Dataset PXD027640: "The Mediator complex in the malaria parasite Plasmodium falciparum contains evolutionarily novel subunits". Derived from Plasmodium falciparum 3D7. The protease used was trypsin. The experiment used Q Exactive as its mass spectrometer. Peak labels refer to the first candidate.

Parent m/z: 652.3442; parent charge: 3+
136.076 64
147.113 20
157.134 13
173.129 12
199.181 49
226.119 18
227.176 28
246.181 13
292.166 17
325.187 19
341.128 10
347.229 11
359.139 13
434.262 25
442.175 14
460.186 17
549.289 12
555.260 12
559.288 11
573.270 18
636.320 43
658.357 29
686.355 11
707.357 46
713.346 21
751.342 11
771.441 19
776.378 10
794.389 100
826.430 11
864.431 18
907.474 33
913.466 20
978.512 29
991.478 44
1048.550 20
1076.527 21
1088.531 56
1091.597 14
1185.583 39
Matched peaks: {"y1": 147.11, "y2": 246.18, "y3": 347.23, "y4": 434.26, "y5": 549.29, "y6": 636.32, "y7": 707.36, "y8": 794.39, "y9": 907.47, "y10": 978.51, "y11": 1091.60, "b2": 292.17, "b6": 751.34, "b7": 864.43, "b9": 1048.55, "y8-H2O": 776.38, "IL-CO internal": 199.18, "IL internal": 227.18, "PSC[Propionamide]-H2O internal": 341.13, "PSC[Propionamide] internal": 359.14, "PSC[Propionamide]T internal": 460.19, "PSC[Propionamide]TI internal": 573.27, "PSC[Propionamide]TIL internal": 686.36, "Imm-Y": 136.08}
Shortlist:
#1 YKPSC[Propionamide]TILALSASDSTVK	0.70